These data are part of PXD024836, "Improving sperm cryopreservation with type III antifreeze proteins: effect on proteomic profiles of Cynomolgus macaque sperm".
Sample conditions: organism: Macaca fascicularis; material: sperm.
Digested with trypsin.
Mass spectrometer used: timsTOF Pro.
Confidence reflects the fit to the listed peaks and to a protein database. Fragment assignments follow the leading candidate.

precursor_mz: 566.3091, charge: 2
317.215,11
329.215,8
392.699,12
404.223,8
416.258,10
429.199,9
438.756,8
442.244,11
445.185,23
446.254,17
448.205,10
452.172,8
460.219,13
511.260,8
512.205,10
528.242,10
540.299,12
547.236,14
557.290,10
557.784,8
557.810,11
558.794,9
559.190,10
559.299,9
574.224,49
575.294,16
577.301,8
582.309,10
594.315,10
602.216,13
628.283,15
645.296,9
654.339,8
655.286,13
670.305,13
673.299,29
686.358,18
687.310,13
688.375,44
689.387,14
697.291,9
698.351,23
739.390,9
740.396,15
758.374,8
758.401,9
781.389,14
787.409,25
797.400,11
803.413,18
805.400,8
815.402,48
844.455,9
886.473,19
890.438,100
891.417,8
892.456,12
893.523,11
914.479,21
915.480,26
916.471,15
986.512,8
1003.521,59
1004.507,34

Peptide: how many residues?
Residues: 10.

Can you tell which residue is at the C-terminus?
Lysine, i.e. K.

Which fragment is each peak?
| m/z | ion |
|---|---|
| 317.215 | y3 +VAK |
| 446.254 | y4 +E |
| 575.294 | y5 +E |
| 688.375 | y6 +L |
| 803.413 | y7 +D |
| 890.438 | y8 +S |
| 1003.521 | y9 +L |
| 329.215 | b3 +KLS |
| 686.358 | b6 +DLE |
| 815.402 | b7 +E |
| 914.479 | b8 +V |
| 557.290 | y5-H2O |
| 986.512 | y9-NH3 |
| 540.299 | b5-NH3 |
| 797.400 | b7-H2O |
| 787.409 | a7 |
| 886.473 | a8 |
| 557.810 | precursor-NH3^2+ |
| 445.185 | int(SDLE) |

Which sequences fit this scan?
KLSDLEEVAK
P(correct): 99%
Lower-ranked matches: none found

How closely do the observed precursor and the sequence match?
That is an error of -12.9 ppm, since the calculated m/z is 566.3164.

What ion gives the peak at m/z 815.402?
At m/z 815.402: b7, corresponding to the first 7 residues (KLSDLEE), charge 1+.

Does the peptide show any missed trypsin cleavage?
1 in total, after K1.

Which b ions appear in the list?
b3, b6, b7 and b8.